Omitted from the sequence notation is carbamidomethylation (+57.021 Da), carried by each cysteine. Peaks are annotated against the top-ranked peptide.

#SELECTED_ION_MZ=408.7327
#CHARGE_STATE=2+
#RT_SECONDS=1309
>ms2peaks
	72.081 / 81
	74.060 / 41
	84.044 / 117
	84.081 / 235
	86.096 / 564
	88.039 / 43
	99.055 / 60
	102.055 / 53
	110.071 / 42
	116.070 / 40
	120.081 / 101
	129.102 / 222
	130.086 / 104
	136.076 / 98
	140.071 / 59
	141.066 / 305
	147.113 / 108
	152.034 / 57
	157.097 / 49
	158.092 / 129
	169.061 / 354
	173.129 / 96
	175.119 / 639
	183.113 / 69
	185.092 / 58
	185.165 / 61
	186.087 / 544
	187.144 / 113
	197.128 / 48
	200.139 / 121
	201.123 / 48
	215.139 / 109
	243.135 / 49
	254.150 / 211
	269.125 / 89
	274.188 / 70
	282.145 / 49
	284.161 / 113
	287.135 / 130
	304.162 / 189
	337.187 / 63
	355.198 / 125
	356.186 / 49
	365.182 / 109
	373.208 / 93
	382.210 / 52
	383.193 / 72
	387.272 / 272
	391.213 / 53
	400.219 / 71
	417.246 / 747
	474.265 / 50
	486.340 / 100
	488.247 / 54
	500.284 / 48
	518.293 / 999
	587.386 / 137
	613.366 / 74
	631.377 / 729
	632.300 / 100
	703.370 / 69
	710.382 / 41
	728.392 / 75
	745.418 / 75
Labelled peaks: 74.060 immonium T | 84.044 immonium E-H2O | 86.096 immonium L/I | 102.055 immonium E | 158.092 a2 | 169.061 b2-NH3 | 175.119 y1 | 186.087 b2 | 187.144 internal-LT-CO | 197.128 internal-LT-H2O | 215.139 internal-LT | 243.135 internal-IE | 282.145 b3-NH3 | 287.135 y2-NH3 | 304.162 y2 | 382.210 b4-H2O | 383.193 b4-NH3 | 400.219 b4 | 417.246 y3 | 500.284 y4-H2O | 518.293 y4 | 613.366 y5-H2O | 631.377 y5 | 728.392 y6-NH3 | 745.418 y6
ID: ANLTIER, probability 99%
Modified residues: none | Chemical formula: C34H61N11O12 | Calculated monoisotopic mass: 815.4501 Da | Explained intensity: 61% | Organism: Pisum sativum

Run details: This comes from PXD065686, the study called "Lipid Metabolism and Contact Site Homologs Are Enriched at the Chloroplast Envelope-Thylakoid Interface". Species of origin: Lathyrus oleraceus. Sample conditions: material: chloroplast membrane fraction; extract: sucrose gradient membrane fraction, in-gel tryptic digest. Cleaved with trypsin. Measurements were performed with Orbitrap Eclipse as the instrument.